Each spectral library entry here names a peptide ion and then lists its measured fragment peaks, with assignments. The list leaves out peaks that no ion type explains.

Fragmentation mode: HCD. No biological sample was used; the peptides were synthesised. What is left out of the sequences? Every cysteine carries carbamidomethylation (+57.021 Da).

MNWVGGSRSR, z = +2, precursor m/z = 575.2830
104.053 (int. 10) imm. M
112.087 (int. 10) imm. R-NH3
159.092 (int. 65) imm. W
175.119 (int. 20) y1
218.096 (int. 7) a2
229.064 (int. 13) b2-NH3
246.091 (int. 95) b2
258.160 (int. 16) int. WV-CO
262.151 (int. 9) y2
273.134 (int. 16) int. NW-CO
286.153 (int. 4) int. WV
301.129 (int. 12) int. NW
310.167 (int. 8) y6++
359.701 (int. 10) y7++
400.198 (int. 3) int. NWV
404.173 (int. 3) a3
415.144 (int. 9) b3-NH3
432.170 (int. 39) b3
444.228 (int. 8) y8-NH3++
452.741 (int. 42) y8++
488.259 (int. 3) y4-NH3
500.757 (int. 5) y9-H2O++
501.249 (int. 9) y9-NH3++
509.762 (int. 34) y9++
545.279 (int. 13) y5-NH3
566.278 (int. 17) precursor-H2O++
566.774 (int. 26) precursor-NH3++
601.317 (int. 9) y6-H2O
602.301 (int. 100) y6-NH3
619.327 (int. 57) y6
700.385 (int. 4) y7-H2O
701.369 (int. 51) y7-NH3
718.397 (int. 26) y7
887.449 (int. 23) y8-NH3
904.476 (int. 10) y8
947.453 (int. 5) a9
975.443 (int. 3) b9
1001.489 (int. 7) y9-NH3
1018.515 (int. 4) y9
Match probability: 0.99

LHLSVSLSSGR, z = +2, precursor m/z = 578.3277
110.071 (int. 35) imm. H
158.092 (int. 3) y1-NH3
173.128 (int. 20) int. LS-CO
175.119 (int. 8) y1
201.124 (int. 6) int. LS
215.114 (int. 2) y2-NH3
223.156 (int. 33) a2
233.137 (int. 2) b2-H2O
251.150 (int. 100) b2
274.138 (int. 1) int. SVS
319.173 (int. 2) y3
338.185 (int. 2) int. HLS
346.223 (int. 3) b3-H2O
364.234 (int. 22) b3
389.180 (int. 3) y4-NH3
406.206 (int. 5) y4
419.242 (int. 2) b8++
433.258 (int. 2) b4-H2O
437.252 (int. 2) int. HLSV
451.267 (int. 4) b4
512.783 (int. 4) y10-H2O++
519.289 (int. 4) y5
521.786 (int. 15) y10++
589.293 (int. 3) y6-NH3
606.322 (int. 16) y6
705.390 (int. 11) y7
774.410 (int. 4) y8-H2O
792.421 (int. 67) y8
887.498 (int. 7) y9-H2O
905.505 (int. 86) y9
Match probability: 0.99

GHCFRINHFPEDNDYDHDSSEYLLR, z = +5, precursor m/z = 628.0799
110.072 (int. 20) imm. H
120.081 (int. 63) imm. F
136.076 (int. 46) imm. Y
175.118 (int. 18) y1
195.087 (int. 18) b2
227.174 (int. 11) int. LL
282.678 (int. 10) y4++
288.203 (int. 23) y2
390.520 (int. 20) b9+++
401.287 (int. 39) y3
465.884 (int. 20) b11+++
503.226 (int. 12) b8-NH3++
504.227 (int. 18) b12+++
511.741 (int. 100) b8++
560.273 (int. 16) y9++
564.351 (int. 32) y4
580.580 (int. 12) b14+++
585.274 (int. 59) b9++
624.477 (int. 15) precursor-H2O^5
624.675 (int. 61) precursor-NH3^5
624.874 (int. 64) precursor-NH3^5 iso1
625.075 (int. 43) precursor-NH3^5 iso2
625.274 (int. 18) precursor-NH3^5 iso3
656.613 (int. 74) y16+++
698.316 (int. 8) b11++
699.316 (int. 21) y11++
755.837 (int. 11) b12++
756.833 (int. 17) y12++
780.414 (int. 16) y6
813.853 (int. 19) y13++
814.351 (int. 23) y13++ iso1
858.340 (int. 15) b21+++
858.676 (int. 30) b21+++ iso1
867.461 (int. 20) y7
870.373 (int. 11) b14++
871.366 (int. 33) y14++
885.413 (int. 16) b7
935.883 (int. 14) y15++
975.415 (int. 9) y16-H2O++
982.484 (int. 20) y8
984.412 (int. 45) y16++
1119.542 (int. 8) y9
Match probability: 0.99

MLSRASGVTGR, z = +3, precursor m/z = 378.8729
112.087 (int. 5) imm. R-NH3
157.109 (int. 1) y1-H2O
158.092 (int. 8) y1-NH3
173.129 (int. 1) int. LS-CO
175.119 (int. 18) y1
201.123 (int. 2) int. LS
215.114 (int. 5) y2-NH3
217.137 (int. 29) a2
232.140 (int. 5) y2
244.141 (int. 3) int. SR
245.132 (int. 2) b2
315.175 (int. 1) y3-H2O
316.162 (int. 6) y3-NH3
333.188 (int. 16) y3
393.714 (int. 4) y8-NH3++
432.259 (int. 3) y4
436.737 (int. 4) y9-H2O++
437.235 (int. 4) y9-NH3++
445.744 (int. 90) y9++
489.280 (int. 9) y5
493.281 (int. 10) y10-H2O++
502.286 (int. 100) y10++
558.299 (int. 4) y6-H2O
576.309 (int. 11) y6
629.342 (int. 1) y7-H2O
647.347 (int. 19) y7
675.361 (int. 2) a7
703.354 (int. 5) b7
786.418 (int. 3) y8-NH3
873.453 (int. 5) y9-NH3
Match probability: 0.99

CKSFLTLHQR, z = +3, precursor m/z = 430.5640
110.071 (int. 12) imm. H
120.081 (int. 8) imm. F
133.043 (int. 10) a1
175.119 (int. 13) y1
187.144 (int. 4) int. LT-CO
207.113 (int. 15) int. SF-CO
215.139 (int. 6) int. LT
220.622 (int. 39) y3++
235.108 (int. 13) int. SF
271.122 (int. 10) b2-H2O
272.105 (int. 12) b2-NH3
277.164 (int. 16) y4++
286.151 (int. 3) y2-NH3
289.133 (int. 11) b2
303.177 (int. 30) y2
327.688 (int. 15) y5++
348.192 (int. 4) int. SFL
360.181 (int. 5) b6-H2O++
369.186 (int. 5) b6++
375.225 (int. 3) y6-H2O++
376.165 (int. 3) b3
377.220 (int. 7) y9+++
384.230 (int. 13) y6++
422.227 (int. 3) y3-H2O
423.208 (int. 4) y3-NH3
424.561 (int. 54) precursor-H2O+++
424.892 (int. 65) precursor-NH3+++
440.236 (int. 100) y3
449.241 (int. 4) int. SFLT
457.763 (int. 11) y7++
492.272 (int. 10) y8-H2O++
494.257 (int. 3) b8++
501.280 (int. 48) y8++
523.233 (int. 13) b4
553.321 (int. 45) y4
556.324 (int. 3) y9-H2O++
558.286 (int. 2) b9++
565.328 (int. 10) y9++
608.325 (int. 2) a5
636.317 (int. 13) b5
654.368 (int. 48) y5
719.354 (int. 13) b6-H2O
737.367 (int. 15) b6
767.453 (int. 13) y6
832.441 (int. 2) b7-H2O
850.454 (int. 6) b7
Match probability: 0.99

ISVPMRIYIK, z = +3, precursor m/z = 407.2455
129.102 (int. 10) y1-H2O
130.086 (int. 6) y1-NH3
136.076 (int. 3) imm. Y
147.113 (int. 12) y1
159.113 (int. 25) int. SV-CO
173.129 (int. 6) a2
183.113 (int. 2) b2-H2O
187.108 (int. 8) int. SV
197.129 (int. 1) int. VP
201.123 (int. 7) b2
242.185 (int. 1) y2-H2O
260.196 (int. 4) y2
282.181 (int. 2) b3-H2O
423.259 (int. 2) y3
460.773 (int. 100) y7++
510.306 (int. 19) y8++
544.815 (int. 1) y9-H2O++
553.823 (int. 40) y9++
661.350 (int. 6) int. PMRIY
774.435 (int. 9) int. PMRIYI
823.485 (int. 4) y6
903.513 (int. 1) y7-NH3
920.538 (int. 37) y7
932.532 (int. 1) a8
960.537 (int. 5) b8
Match probability: 0.99